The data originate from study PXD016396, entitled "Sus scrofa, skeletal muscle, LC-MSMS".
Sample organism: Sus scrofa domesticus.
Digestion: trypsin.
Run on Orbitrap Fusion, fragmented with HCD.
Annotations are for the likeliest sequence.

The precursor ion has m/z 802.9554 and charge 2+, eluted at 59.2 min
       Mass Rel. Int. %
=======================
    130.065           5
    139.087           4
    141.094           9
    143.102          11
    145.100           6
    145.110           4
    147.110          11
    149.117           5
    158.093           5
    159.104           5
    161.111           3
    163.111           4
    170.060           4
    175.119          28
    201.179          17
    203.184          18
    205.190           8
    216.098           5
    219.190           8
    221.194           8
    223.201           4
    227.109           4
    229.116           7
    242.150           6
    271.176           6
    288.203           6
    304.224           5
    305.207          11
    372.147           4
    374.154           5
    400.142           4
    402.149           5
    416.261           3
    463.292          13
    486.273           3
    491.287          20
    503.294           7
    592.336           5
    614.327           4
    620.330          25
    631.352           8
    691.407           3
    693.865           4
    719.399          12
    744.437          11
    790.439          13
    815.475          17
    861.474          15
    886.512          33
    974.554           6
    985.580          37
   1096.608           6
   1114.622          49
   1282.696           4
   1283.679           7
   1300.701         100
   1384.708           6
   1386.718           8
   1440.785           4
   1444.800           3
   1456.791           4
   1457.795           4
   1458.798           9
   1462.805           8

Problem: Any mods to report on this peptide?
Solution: Yes, it is modified: an iTRAQ 8-plex tag on the N-terminus.

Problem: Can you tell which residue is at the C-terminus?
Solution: R, arginine.

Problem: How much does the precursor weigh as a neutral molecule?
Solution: Multiplying (m/z − 1.00728) by 2 gives a neutral mass of 1603.896 Da.

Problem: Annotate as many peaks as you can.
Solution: 175.119: y1, 288.203: y2, 416.261: y3, 503.294: y4, 631.352: y5, 744.437: y6, 815.475: y7, 886.512: y8, 985.580: y9, 1114.622: y10, 620.330: b2, 719.399: b3, 790.439: b4, 861.474: b5, 974.554: b6, 158.093: y1-NH3, 271.176: y2-NH3, 614.327: y5-NH3, 1096.608: y10-H2O, 463.292: a1, 592.336: a2, 691.407: a3, 216.098: QS internal, 229.116: EV internal, 242.150: LQ internal

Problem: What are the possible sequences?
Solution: [iTRAQ8plex]-WEVAALQSQLR, probability 99%

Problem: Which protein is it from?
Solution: Cytochrome b-c1 complex subunit 2, mitochondrial (A0A480ZC83), residues 152 to 162 (not unique: other genes encoding it, 6).